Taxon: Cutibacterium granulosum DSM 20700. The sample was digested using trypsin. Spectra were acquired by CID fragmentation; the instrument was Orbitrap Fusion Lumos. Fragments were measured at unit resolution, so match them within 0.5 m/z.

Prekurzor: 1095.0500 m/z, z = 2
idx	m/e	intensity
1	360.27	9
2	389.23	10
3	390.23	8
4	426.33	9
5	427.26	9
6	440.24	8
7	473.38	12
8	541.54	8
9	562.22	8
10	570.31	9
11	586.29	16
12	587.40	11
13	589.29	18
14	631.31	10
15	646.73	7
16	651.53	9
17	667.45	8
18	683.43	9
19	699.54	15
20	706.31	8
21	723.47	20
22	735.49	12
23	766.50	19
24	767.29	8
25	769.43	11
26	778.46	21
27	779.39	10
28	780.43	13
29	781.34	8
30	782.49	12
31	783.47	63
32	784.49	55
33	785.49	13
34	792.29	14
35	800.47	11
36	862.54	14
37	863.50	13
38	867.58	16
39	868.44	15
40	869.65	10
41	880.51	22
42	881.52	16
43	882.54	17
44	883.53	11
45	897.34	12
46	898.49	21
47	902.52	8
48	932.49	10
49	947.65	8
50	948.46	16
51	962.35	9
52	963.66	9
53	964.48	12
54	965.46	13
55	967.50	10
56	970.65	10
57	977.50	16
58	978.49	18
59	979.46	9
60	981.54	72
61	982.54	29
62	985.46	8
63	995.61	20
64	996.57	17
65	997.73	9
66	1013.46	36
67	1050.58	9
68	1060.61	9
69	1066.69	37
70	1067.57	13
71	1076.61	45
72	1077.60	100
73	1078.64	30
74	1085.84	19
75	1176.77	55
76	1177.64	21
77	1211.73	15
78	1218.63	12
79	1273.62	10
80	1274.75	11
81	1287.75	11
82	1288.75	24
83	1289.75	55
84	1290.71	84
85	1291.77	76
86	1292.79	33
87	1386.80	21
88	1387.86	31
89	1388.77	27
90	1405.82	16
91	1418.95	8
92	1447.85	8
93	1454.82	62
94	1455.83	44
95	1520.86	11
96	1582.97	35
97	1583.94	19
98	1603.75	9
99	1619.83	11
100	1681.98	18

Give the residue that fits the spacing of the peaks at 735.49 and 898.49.
Gap of 163.00 observed, consistent with residue mass 163.06 for tyrosine (Y).

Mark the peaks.
360.27 y3 +NAR; 473.38 y4 +L; 699.54 y6 +LL; 862.54 y7 +Y; 1176.77 y10 +GQE; 1291.77 y11 +D; 646.73 y11^2+; 1454.82 y12 +Y; 1582.97 y13 +K; 1681.98 y14 +V; 735.49 b7; 898.49 b8 +Y; 1013.46 b9 +D; 1603.75 b14; 1274.75 y11-NH3; 880.51 b8-H2O; 995.61 b9-H2O; 1177.64 y10 isotope; 1292.79 y11 isotope; 1455.83 y12 isotope; 1583.94 y13 isotope

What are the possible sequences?
YGGTEVKYDGQEYLLLNAR (firm, 99%)

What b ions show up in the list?
b7, b8, b9 and b14.

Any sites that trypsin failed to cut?
1 altogether: after K7.

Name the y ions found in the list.
y3, y4, y6, y7, y10, y11, y12, y13 and y14.